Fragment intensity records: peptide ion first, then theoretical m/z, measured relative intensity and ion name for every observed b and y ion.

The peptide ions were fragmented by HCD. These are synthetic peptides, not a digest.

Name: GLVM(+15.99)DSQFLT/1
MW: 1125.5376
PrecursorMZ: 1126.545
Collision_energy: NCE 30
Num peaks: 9
171.113 17 b2
270.181 100 b3
417.217 67 b4
532.244 61 b5
619.276 43 b6
710.336 8 y6
747.334 50 b7
894.403 68 b8
1007.487 15 b9

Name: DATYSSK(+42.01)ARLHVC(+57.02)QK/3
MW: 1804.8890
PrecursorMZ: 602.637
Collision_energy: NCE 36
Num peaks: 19
147.113 8 y1
187.071 40 b2
275.171 8 y2
288.119 17 b3
435.202 36 y3
506.279 6 y8(2+)
534.270 14 y4
591.332 10 y9(2+)
634.848 25 y10(2+)
671.329 3 y5
678.364 100 y11(2+)
759.896 54 y12(2+)
784.413 2 y6
810.420 23 y13(2+)
940.515 2 y7
1011.552 7 y8
1181.657 2 y9
1268.689 2 y10
1355.721 5 y11

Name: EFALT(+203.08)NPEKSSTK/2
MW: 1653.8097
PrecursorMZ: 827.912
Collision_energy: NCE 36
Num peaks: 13
147.113 7 y1
248.160 6 y2
277.118 34 b2
335.193 6 y3
348.155 40 b3
388.711 3 y7(2+)
422.225 17 y4
445.733 4 y8(2+)
461.239 6 b4
550.320 25 y5
679.362 4 y6
776.415 100 y7
890.458 38 y8

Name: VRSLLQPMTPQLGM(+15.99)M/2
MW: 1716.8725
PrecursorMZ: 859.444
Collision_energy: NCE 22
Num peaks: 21
256.177 3 b2
297.094 11 y2
354.115 17 y3
456.293 3 b4
467.199 13 y4
569.377 15 b5
626.348 2 b11(2+)
682.890 7 b12(2+)
692.311 70 y6
697.436 100 b6
711.400 10 b13(2+)
784.918 30 b14(2+)
793.358 14 y7
925.529 15 b8
1021.452 71 y9
1026.576 65 b9
1149.510 9 y10
1251.688 13 b11
1364.772 17 b12
1421.793 7 b13
1462.710 1 y13

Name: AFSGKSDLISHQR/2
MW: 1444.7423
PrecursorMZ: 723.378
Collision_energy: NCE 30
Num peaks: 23
175.119 19 y1
219.113 31 b2
303.178 18 y2
306.145 5 b3
440.236 15 y3
478.251 6 y8(2+)
491.261 6 b5
527.268 50 y4
542.299 20 y9(2+)
570.810 24 y10(2+)
578.293 8 b6
614.326 76 y11(2+)
640.353 30 y5
687.860 18 y12(2+)
693.320 14 b7
753.437 34 y6
806.404 5 b8
868.464 32 y7
919.488 9 b9
955.496 100 y8
1083.591 8 y9
1140.612 23 y10
1227.644 31 y11